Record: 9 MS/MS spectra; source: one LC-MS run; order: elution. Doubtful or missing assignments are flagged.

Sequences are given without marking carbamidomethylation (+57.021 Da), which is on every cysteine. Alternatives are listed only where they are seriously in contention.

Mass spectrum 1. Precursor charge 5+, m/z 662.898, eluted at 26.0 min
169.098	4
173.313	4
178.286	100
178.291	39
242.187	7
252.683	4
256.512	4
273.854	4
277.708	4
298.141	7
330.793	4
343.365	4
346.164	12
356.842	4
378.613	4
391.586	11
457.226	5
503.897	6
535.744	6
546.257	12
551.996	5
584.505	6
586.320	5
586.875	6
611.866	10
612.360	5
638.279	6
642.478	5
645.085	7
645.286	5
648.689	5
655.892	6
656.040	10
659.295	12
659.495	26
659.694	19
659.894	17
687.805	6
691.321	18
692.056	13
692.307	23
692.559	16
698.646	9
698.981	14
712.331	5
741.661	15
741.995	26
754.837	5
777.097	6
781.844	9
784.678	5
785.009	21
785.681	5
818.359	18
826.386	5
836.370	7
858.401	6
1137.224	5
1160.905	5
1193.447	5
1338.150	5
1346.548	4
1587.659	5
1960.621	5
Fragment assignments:
691.321  y6
346.164  y6²⁺
754.837  y15²⁺
836.370  y16²⁺
698.646  y20³⁺
741.661  y21³⁺
784.678  y22³⁺
818.359  y23³⁺
648.689  y30⁵⁺
169.098  b2
298.141  b3
546.257  b5
858.401  b8
712.331  b7-H2O
659.295  parent-H2O⁵⁺
659.495  parent-NH3⁵⁺
659.694  parent-NH3⁵⁺ 13C
659.894  parent-NH3⁵⁺ 13C2
698.981  y20³⁺ 13C
741.995  y21³⁺ 13C
Proposed sequence: APEFTPSQTEEGDLHYGHGEAGTHAPGM[Oxidation]SQR, highly likely
Share of listed intensity explained: 36%
Taxon: Escherichia coli
Precursor neutral mass: 3309.454 Da

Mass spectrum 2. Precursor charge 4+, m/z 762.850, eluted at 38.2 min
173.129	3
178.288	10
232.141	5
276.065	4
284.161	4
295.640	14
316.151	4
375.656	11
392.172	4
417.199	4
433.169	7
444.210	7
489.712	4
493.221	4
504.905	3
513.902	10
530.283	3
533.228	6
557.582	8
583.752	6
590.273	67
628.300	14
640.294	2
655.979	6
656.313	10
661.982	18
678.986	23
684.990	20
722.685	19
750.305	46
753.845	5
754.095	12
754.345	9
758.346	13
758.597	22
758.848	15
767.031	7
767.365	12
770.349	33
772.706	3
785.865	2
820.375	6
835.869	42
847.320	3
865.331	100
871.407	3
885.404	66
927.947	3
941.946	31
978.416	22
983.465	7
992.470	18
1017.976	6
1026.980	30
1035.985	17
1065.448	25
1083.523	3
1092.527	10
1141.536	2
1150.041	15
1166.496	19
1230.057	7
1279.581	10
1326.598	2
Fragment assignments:
232.141  y2
392.172  y3
493.221  y4
590.273  y5
295.640  y5²⁺
750.305  y6
375.656  y6²⁺
865.331  y7
433.169  y7²⁺
978.416  y8
489.712  y8²⁺
1065.448  y9
533.228  y9²⁺
1166.496  y10
583.752  y10²⁺
1279.581  y11
640.294  y11²⁺
444.210  b4
770.349  b14²⁺
513.902  b14³⁺
835.869  b15²⁺
557.582  b15³⁺
885.404  b16²⁺
941.946  b17²⁺
628.300  b17³⁺
992.470  b18²⁺
661.982  b18³⁺
1035.985  b19²⁺
1092.527  b20²⁺
1150.041  b21²⁺
767.031  b21³⁺
1230.057  b22²⁺
820.375  b22³⁺
847.320  y7-H2O
983.465  b18-H2O²⁺
1026.980  b19-H2O²⁺
1083.523  b20-H2O²⁺
1141.536  b21-NH3²⁺
758.346  parent-H2O⁴⁺
758.597  parent-NH3⁴⁺
276.065  internal DC
316.151  internal SID
417.199  internal TSID
758.848  parent-NH3⁴⁺ 13C
767.365  b21³⁺ 13C
Proposed sequence: AEKDPEEGGMRPNQMVLTSIDCPTCGR, almost certain
Share of listed intensity explained: 84%
Taxon: Escherichia coli
Precursor neutral mass: 3047.371 Da

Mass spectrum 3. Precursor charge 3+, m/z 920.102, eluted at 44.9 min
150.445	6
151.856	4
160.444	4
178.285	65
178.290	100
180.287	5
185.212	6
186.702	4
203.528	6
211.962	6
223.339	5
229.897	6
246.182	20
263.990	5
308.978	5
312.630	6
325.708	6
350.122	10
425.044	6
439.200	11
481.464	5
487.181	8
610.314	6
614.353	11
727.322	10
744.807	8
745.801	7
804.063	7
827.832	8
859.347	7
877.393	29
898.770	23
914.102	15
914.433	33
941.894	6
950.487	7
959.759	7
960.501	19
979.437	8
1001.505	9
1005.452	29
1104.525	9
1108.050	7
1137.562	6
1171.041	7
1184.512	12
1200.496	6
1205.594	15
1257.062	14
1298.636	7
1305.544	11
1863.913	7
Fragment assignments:
246.182  y2
614.353  y6
960.501  y10
1298.636  y13
950.487  y18²⁺
1108.050  y21²⁺
350.122  b3
487.181  b4
859.347  b8
1184.512  b11
1171.041  b22²⁺
1257.062  b24²⁺
898.770  parent-CH4SO³⁺
914.102  parent-H2O³⁺
914.433  parent-NH3³⁺
Proposed sequence: MAM[Oxidation]HGVDTPIDYLNSHGTSTPVGDVK, about even; else M[Oxidation]AMHGVDTPIDYLNSHGTSTPVGDVK, about even
The fragments leave the site open.
Taxon: Escherichia coli
Precursor neutral mass: 2757.284 Da

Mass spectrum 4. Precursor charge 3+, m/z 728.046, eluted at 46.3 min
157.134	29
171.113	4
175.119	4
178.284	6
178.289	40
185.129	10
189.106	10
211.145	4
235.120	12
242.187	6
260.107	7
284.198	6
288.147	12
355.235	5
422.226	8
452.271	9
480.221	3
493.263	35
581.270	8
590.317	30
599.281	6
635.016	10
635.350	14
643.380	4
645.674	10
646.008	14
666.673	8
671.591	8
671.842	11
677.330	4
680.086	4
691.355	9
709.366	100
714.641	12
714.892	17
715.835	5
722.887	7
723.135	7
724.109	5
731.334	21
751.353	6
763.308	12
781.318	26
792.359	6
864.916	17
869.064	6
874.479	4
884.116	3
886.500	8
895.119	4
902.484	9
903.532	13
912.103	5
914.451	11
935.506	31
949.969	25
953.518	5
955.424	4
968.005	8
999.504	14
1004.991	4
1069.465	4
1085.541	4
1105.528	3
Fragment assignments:
1085.541  y9
715.835  y12²⁺
751.353  y13²⁺
864.916  y15²⁺
914.451  y16²⁺
949.969  y17²⁺
999.504  y18²⁺
666.673  y18³⁺
185.129  b2
284.198  b3
355.235  b4
599.281  y10-NH3²⁺
157.134  a2
Proposed sequence: ALVAVNLASEEPYHNALNEK, highly likely
Share of listed intensity explained: 19%
Taxon: Escherichia coli
Precursor neutral mass: 2181.116 Da

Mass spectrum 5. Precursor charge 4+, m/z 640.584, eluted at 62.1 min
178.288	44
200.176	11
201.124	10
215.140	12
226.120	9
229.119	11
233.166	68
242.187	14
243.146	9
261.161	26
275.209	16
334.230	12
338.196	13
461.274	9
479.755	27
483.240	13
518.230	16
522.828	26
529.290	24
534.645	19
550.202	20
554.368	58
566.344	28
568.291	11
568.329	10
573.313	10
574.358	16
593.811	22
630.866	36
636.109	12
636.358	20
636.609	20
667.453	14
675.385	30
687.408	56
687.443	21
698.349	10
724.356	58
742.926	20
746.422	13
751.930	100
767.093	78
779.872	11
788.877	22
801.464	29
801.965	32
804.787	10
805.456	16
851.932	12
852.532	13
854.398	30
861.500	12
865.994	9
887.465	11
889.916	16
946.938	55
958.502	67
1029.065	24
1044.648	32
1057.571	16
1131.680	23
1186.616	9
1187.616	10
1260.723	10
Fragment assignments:
724.356  y12²⁺
483.240  y12³⁺
788.877  y13²⁺
854.398  y14²⁺
889.916  y15²⁺
946.938  y16²⁺
554.368  b5
667.453  b6
334.230  b6²⁺
852.532  b8
242.187  y2-H2O
779.872  y13-H2O²⁺
200.176  a2
518.230  internal EMEK
Proposed sequence: KVVNIINAMEPEMEKLSDEELK, highly likely
Share of listed intensity explained: 23%
Taxon: Escherichia coli
Precursor neutral mass: 2558.307 Da

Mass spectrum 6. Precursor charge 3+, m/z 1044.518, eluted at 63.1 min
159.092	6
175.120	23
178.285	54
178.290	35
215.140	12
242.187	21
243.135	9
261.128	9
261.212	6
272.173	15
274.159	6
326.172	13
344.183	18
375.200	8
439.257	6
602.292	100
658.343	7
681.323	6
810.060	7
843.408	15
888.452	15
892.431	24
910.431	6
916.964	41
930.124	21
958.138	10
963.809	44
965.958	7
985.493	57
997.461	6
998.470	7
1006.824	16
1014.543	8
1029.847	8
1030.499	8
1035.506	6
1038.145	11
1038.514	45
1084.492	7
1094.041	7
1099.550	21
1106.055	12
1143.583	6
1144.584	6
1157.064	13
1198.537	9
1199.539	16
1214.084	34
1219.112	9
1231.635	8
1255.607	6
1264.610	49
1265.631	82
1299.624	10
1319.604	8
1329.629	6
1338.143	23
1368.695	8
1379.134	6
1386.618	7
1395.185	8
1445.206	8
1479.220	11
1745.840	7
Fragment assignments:
175.120  y1
602.292  y5
658.343  y11²⁺
888.452  y15²⁺
916.964  y16²⁺
985.493  y17²⁺
1099.550  y19²⁺
1157.064  y20²⁺
1214.084  y21²⁺
1264.610  y22²⁺
1338.143  y23²⁺
930.124  y24³⁺
1445.206  y25²⁺
963.809  y25³⁺
1006.824  y26³⁺
243.135  b2
344.183  b3
1299.624  b11
1265.631  b22²⁺
1479.220  b26²⁺
1255.607  y22-H2O²⁺
1329.629  y23-NH3²⁺
326.172  b3-H2O
439.257  b4-H2O
215.140  a2
1038.514  parent-H2O³⁺
Proposed sequence: IETLFTNDLDHGPYISETLRVDPTNDR, almost certain
Share of listed intensity explained: 63%
Taxon: Escherichia coli
Precursor neutral mass: 3130.532 Da

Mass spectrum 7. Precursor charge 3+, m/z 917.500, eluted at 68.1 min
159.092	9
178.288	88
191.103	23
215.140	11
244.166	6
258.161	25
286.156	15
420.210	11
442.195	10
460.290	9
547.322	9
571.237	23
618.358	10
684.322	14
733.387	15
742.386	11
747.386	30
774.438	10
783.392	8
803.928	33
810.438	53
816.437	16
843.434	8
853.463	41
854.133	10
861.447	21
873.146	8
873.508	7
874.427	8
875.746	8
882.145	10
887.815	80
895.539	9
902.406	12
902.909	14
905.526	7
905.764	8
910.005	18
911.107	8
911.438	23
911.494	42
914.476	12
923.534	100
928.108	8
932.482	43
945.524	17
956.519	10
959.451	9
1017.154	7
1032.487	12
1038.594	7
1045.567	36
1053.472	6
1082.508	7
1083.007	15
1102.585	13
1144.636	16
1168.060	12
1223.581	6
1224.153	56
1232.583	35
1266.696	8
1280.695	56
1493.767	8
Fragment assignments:
191.103  y2
460.290  y4
547.322  y5
618.358  y6
733.387  y7
861.447  y8
932.482  y9
1045.567  y10
1144.636  y11
914.476  y17²⁺
923.534  b9
1493.767  b14
747.386  b14²⁺
803.928  b15²⁺
853.463  b16²⁺
910.005  b17²⁺
945.524  b18²⁺
1102.585  b21²⁺
1224.153  b23²⁺
1280.695  b24²⁺
843.434  y8-H2O
905.526  b9-H2O
895.539  a9
911.494  parent-H2O³⁺
215.140  internal LT
442.195  internal PTNE
571.237  internal PTNEE
684.322  internal PTNEEL
Proposed sequence: EGTRPAVVIPTNEELVIAQDASRLTA, almost certain
Share of listed intensity explained: 54%
Taxon: Escherichia coli
Precursor neutral mass: 2749.478 Da

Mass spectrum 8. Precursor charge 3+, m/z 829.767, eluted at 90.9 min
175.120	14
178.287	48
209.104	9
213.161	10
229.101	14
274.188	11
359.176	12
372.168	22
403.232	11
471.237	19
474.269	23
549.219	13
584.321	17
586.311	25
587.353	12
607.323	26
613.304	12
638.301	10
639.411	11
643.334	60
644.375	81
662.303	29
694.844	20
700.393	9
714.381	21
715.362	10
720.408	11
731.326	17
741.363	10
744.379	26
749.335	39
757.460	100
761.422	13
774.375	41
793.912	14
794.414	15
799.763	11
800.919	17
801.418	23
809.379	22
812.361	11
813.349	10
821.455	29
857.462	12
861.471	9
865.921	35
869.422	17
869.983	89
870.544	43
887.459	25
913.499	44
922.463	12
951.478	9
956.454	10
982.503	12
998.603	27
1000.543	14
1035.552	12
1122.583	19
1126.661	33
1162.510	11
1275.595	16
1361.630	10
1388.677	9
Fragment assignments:
175.120  y1
586.311  y4
643.334  y5
774.375  y6
887.459  y7
1000.543  y8
213.161  b2
639.411  b6
Proposed sequence: VLVVDIGGGTTDCSLLLMGPQWR, highly likely
Share of listed intensity explained: 14%
Taxon: Escherichia coli
Precursor neutral mass: 2486.279 Da

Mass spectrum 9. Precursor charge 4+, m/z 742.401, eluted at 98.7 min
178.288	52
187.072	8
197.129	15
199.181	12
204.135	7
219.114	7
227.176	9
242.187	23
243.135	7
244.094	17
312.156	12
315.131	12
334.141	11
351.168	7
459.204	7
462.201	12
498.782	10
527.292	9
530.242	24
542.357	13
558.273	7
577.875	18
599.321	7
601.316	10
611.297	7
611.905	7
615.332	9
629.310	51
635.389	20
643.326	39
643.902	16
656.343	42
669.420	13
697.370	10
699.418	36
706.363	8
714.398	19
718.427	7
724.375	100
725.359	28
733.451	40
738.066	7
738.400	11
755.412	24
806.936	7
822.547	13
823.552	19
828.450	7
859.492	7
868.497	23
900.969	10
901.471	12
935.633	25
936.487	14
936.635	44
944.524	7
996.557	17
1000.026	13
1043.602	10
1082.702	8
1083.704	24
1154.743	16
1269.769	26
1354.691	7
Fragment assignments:
599.321  y5
656.343  y6
755.412  y7
868.497  y8
996.557  y9
498.782  y9²⁺
828.450  b9
900.969  b18²⁺
936.487  b19²⁺
901.471  b18²⁺ 13C
Proposed sequence: AALESTLAAITESLKEGDAVQLVGFGTFK, highly likely
Share of listed intensity explained: 15%
Taxon: Escherichia coli
Precursor neutral mass: 2965.575 Da

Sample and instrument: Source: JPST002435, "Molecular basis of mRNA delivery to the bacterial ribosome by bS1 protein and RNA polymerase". The sample was prepared from Escherichia coli. The study examines how the 30S ribosomal subunit is recruited to mRNAs by ribosomal protein bS1 and RNA polymerase, combining cryo-EM, single-molecule fluorescence and whole-cell cross-linking mass spectrometry. These runs are peptide size-exclusion fractions of one cross-linked E. coli sample enriched by RNA polymerase (RpoB) pull-down, each injected once or twice. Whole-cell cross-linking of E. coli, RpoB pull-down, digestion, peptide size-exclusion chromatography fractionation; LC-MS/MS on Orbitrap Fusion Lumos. Sample details: fraction: peptide SEC fraction 7. Digested with trypsin. Measured on Orbitrap Fusion Lumos (HCD).